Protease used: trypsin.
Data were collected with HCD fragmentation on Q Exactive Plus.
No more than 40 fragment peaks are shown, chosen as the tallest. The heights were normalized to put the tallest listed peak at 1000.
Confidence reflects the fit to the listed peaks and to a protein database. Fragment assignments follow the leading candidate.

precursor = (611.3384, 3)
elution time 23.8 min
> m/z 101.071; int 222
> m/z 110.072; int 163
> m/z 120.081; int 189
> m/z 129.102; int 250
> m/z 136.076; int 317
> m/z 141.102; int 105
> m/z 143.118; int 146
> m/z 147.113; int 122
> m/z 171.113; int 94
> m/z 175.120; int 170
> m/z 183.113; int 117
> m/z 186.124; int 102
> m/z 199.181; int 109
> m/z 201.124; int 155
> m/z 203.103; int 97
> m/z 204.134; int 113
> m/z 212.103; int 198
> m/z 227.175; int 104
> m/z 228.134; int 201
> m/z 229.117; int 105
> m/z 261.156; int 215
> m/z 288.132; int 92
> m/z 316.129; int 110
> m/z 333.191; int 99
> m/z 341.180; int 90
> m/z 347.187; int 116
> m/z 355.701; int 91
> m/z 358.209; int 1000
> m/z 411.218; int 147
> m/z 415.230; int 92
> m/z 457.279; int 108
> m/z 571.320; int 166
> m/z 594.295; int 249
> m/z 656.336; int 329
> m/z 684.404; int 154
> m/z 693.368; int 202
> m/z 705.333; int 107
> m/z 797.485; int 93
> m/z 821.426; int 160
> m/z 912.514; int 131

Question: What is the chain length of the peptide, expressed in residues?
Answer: The peptide is 16 residues long.

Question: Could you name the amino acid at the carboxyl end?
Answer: Lysine (K)

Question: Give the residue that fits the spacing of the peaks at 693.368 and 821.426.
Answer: Taking the difference yields 128.058, in agreement with glutamine (Q), residue mass 128.059.

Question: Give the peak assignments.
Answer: Imm-Q at 101.071, Imm-H at 110.072, y1-H2O at 129.102, y1 at 147.113, b1 at 186.124, internal-LI-CO at 199.181, internal-EV-CO at 201.124, internal-PN at 212.103, internal-LI at 227.175, internal-VQ at 228.134, internal-EV at 229.117, y2 at 261.156, y3-NH3 at 341.180, b6++ at 347.187, y3 at 358.209, b7++ at 411.218, y4 at 457.279, y5 at 571.320, b5 at 594.295, y6 at 684.404, b6 at 693.368, y7 at 797.485, b7 at 821.426, y8 at 912.514

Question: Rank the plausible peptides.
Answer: [+57.0215]-KHAAEVQVDLINVPNK
How sure: very likely, 85%
Lower-ranked matches: none found

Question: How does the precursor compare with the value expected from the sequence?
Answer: Calculation gives m/z 611.3390, hence an error of -1.0 ppm.

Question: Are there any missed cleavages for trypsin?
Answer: Missed after K1; count 1.

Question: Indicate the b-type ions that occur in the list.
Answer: b1, b5, b6 and b7.

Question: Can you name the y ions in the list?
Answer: y1, y2, y3, y4, y5, y6, y7 and y8.